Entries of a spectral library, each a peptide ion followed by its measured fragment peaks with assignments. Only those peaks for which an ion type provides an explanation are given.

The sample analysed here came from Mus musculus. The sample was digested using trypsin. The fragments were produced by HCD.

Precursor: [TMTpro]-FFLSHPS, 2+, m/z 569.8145
[936.5259,24] b5
[918.5146,13] b5-18
[908.5311,22] a5
[799.4672,100] b4
[781.4568,40] b4-18
[771.4722,7] a4
[712.4351,40] b3
[684.4403,5] a3
[599.3514,26] b2
[560.8098,4] precursor-18^2
[468.7670,10] b5^2
[459.7618,10] b5-18^2
[452.2828,17] b1
[427.1936,2] y4
[424.2877,3] a1
[340.1615,4] y3
[322.1506,6] y3-18
[305.2138,3] intact tag
[235.1188,6] int. HP
[225.0981,3] int. SH
[207.0877,1] int. SH-18
[203.1024,100] y2
[197.1032,6] int. SH-28
[185.0920,3] y2-18
[120.0807,3] imm(F)
Conf.: very likely, 95%

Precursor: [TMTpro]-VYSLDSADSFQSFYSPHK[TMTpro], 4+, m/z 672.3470
[1224.6082,12] b9-18
[1169.6281,13] y7
[1155.5848,8] b8
[1082.5966,9] y6
[969.5217,13] b6
[960.4597,7] y14^2
[951.5144,19] b6-18
[935.5270,20] y5
[902.9453,9] y13^2
[882.4893,53] b5
[859.4290,8] y12^2
[823.9105,32] y11^2
[814.9041,9] y11-18^2
[772.4640,31] y4
[767.4614,33] b4
[766.3976,22] y10^2
[749.4523,11] b4-18
[722.8813,19] y9^2
[685.4319,81] y3
[654.3782,100] b3
[649.3469,18] y8^2
[640.8347,26] y8-17^2
[640.3411,9] y8-18^2
[636.3677,49] b3-18
[588.3783,29] y2
[585.3176,38] y7^2
[567.3464,52] b2
[541.8018,10] y6^2
[468.2675,9] y5^2
[451.3203,56] y1
[404.2830,49] b1
[389.1303,7] int. DSAD
[386.7354,10] y4^2
[376.2880,9] a1
[363.1666,8] int. SFQ
[343.2195,25] y3^2
[316.1502,13] int. SLD
[305.2144,10] intact tag
[298.1398,8] int. SLD-18
[294.6932,26] y2^2
[276.1343,10] int. FQ
[274.1034,13] int. DSA
[256.0929,9] int. DSA-18
[229.1183,13] int. LD
[203.0663,14] int. DS
[201.1234,7] int. SL
[185.0557,10] int. DS-18
[173.1285,12] int. SL-28
[159.0765,8] int. SA
[136.0757,37] imm(Y)
[120.0808,59] imm(F)
Conf.: near certain, 99%

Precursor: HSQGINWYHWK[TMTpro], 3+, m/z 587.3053
[1123.5043,6] b9
[986.4474,41] b8
[969.4255,7] b8-17
[968.4364,15] b8-18
[958.4515,10] a8
[937.5222,14] y4
[823.3843,23] b7
[811.9243,51] y10^2
[805.3745,9] b7-18
[803.4064,4] y10-17^2
[795.3901,6] a7
[774.4598,58] y3
[768.4077,10] y9^2
[759.8951,20] y9-17^2
[704.3788,17] y8^2
[637.4001,100] y2
[637.3056,24] b6
[619.3281,6] y6^2
[581.3013,26] precursor-18^3
[562.2571,15] b9^2
[553.2518,5] b9-18^2
[523.2631,10] b5
[495.2681,4] a5
[469.2648,5] y4^2
[451.3206,61] y1
[410.1776,4] b4
[387.7333,28] y3^2
[324.1452,8] int. HW
[305.2140,6] intact tag
[301.1299,7] int. NW
[296.1510,5] int. HW-28
[273.1337,5] int. NW-28
[273.1201,5] int. SQG
[225.0982,42] b2
[216.0979,4] int. SQ
[197.1033,9] a2
[159.0916,38] imm(W)
[136.0757,39] imm(Y)
Conf.: near certain, 99%

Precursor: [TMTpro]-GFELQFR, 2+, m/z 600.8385
[1026.5626,17] b6
[879.4894,68] b5
[851.4942,8] a5
[839.4402,8] y6
[751.4311,55] b4
[723.4368,9] a4
[692.3725,7] y5
[638.3467,100] b3
[610.3497,8] a3
[591.8302,12] precursor-18^2
[563.3302,63] y4
[509.3035,16] b2
[450.2458,9] y3
[362.2351,13] b1
[322.1868,8] y2
[305.2143,9] intact tag
[305.1607,24] y2-17
[175.1189,69] y1
[158.0924,27] y1-17
[120.0807,36] imm(F)
Conf.: near certain, 99%

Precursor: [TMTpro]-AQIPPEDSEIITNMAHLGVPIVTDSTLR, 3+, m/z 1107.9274
[1939.0469,6] y18+i
[1938.0446,4] y18
[1914.9775,6] b15
[1824.9700,11] y17
[1723.9130,7] y16
[1609.8741,6] y15
[1580.8420,4] b12-18
[1497.8103,6] b11
[1479.8379,12] y14+i
[1478.8354,11] y14
[1407.7946,20] y13
[1384.7288,10] b10
[1353.6987,20] y25^2+i
[1353.1958,10] y25^2
[1344.6910,4] y25-17^2
[1271.6399,10] b9
[1270.7374,25] y12
[1161.1080,8] b19^2
[1157.6508,60] y11
[1142.6029,4] b8
[1102.2599,3] precursor-17^3
[1100.6271,6] y10
[1055.5668,6] b7
[1026.5234,6] b16^2
[1001.5610,65] y9
[940.5430,4] b6
[791.4287,3] y7
[714.4468,4] b4
[704.4003,9] y13^2
[655.2563,15] int. PPEDSE
[617.3939,100] b3
[591.3124,3] y5
[589.3993,13] a3
[526.2880,3] int. PIVTD
[504.3100,47] b2
[476.3125,4] a2
[476.2839,25] y4
[439.1830,10] int. PPED
[407.2413,5] int. HLGV
[376.2509,17] b1
[348.2564,4] a1
[305.2147,4] intact tag
[251.1506,3] int. HL
[211.1443,3] int. IP
[175.1186,11] y1
Conf.: near certain, 99%

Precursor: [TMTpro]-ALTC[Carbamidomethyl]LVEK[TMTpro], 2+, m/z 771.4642
[1166.6780,57] y7
[1091.6091,74] b7
[1063.6154,6] a7
[1053.5938,66] y6
[962.5671,100] b6
[952.5464,44] y5
[935.5112,3] y5-17
[934.5756,9] a6
[863.4989,85] b5
[835.5042,14] a5
[792.5158,34] y4
[762.4600,40] precursor-18^2
[750.4146,47] b4
[732.4036,7] b4-18
[722.4198,14] a4
[679.4319,50] y3
[590.3837,36] b3
[580.3631,76] y2
[572.3738,3] b3-18
[562.3524,6] y2-18
[489.3362,60] b2
[461.3411,7] a2
[451.3205,69] y1
[376.2516,88] b1
[375.1700,5] int. LTC[Carbamidomethyl]
[348.2565,17] a1
[305.2142,25] intact tag
Conf.: near certain, 99%